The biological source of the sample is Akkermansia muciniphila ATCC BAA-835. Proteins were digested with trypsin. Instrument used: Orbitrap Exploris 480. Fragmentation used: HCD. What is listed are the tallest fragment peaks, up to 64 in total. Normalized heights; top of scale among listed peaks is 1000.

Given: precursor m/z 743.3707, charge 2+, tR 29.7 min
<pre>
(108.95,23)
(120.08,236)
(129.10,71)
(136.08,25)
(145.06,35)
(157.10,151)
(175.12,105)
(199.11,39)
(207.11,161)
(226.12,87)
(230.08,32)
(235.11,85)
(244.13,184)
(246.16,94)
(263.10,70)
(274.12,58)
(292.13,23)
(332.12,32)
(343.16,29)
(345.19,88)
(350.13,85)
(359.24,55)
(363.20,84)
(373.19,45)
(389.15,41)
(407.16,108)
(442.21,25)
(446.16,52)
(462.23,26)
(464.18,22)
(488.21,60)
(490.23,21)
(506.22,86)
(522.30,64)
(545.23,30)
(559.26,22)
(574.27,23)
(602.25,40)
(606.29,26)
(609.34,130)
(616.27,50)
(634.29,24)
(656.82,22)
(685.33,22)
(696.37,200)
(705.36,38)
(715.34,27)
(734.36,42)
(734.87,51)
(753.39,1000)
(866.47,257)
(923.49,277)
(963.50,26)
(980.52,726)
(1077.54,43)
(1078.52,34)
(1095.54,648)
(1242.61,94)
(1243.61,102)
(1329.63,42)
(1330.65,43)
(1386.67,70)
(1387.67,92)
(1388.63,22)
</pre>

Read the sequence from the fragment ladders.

The precursor at m/z 743.3707 with charge 2+ has a neutral mass of 1484.727 Da.

Starting from water plus a proton (19.018), the y series reads from the C-terminus:
y1 175.12: +156.10 = R
y2 246.16: +71.04 = A
y3 359.24: +113.08 = L/I
y4 522.30: +163.06 = Y
y5 609.34: +87.04 = S
y6 696.37: +87.03 = S
y7 753.39: +57.02 = G
y8 866.47: +113.08 = L/I
y9 923.49: +57.02 = G
y10 980.52: +57.03 = G
y11 1095.54: +115.02 = D
y12 1242.61: +147.07 = F
y13 1329.63: +87.02 = S
y14 1386.67: +57.04 = G
Step from the final y ion to the whole peptide (MH+): 99.06 = V

The b ladder begins at 1.007 (a proton) and is read from the N-terminus:
b 157.10: +156.09 = tentatively R, or G + V, order unknown
b 244.13: +87.03 = S
b 506.22: +262.09 = tentatively D + F, or M + M, order unknown

For the matched peptide, VGSFDGGLGSSYLAR, the calculated mass is 1484.726 Da. Caveat: nothing in these steps tells L from I.

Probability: 0.99
Peaks accounted for: 753.39 y7, 980.52 y10, 1095.54 y11, 923.49 y9, 866.47 y8, 120.08 immonium F, 696.37 y6, 244.13 b3, 207.11 internal-SF-CO, 157.10 b2, 609.34 y5, 407.16 internal-GSFD, 175.12 y1, 1243.61 y12 iso1, 246.16 y2, 1242.61 y12, 1387.67 y14 iso1, 226.12 b3-H2O, 506.22 b5, 235.11 internal-SF, 350.13 internal-SFD, 129.10 a2, 263.10 internal-FD, 1386.67 y14, 522.30 y4, 488.21 b5-H2O, 274.12 internal-GSF-H2O, 359.24 y3, 734.87 prec-H2O++ iso1, 373.19 b4-H2O, 1077.54 y11-H2O, 1330.65 y13 iso1, 734.36 prec-H2O++, 1329.63 y13, 602.25 b7-H2O, 145.06 internal-GS, 1078.52 y11-NH3, 332.12 internal-SFD-H2O, 230.08 internal-DGG, 545.23 b6-H2O, 343.16 internal-DGGL, 715.34 b8-H2O, 136.08 immonium Y, 292.13 internal-GSF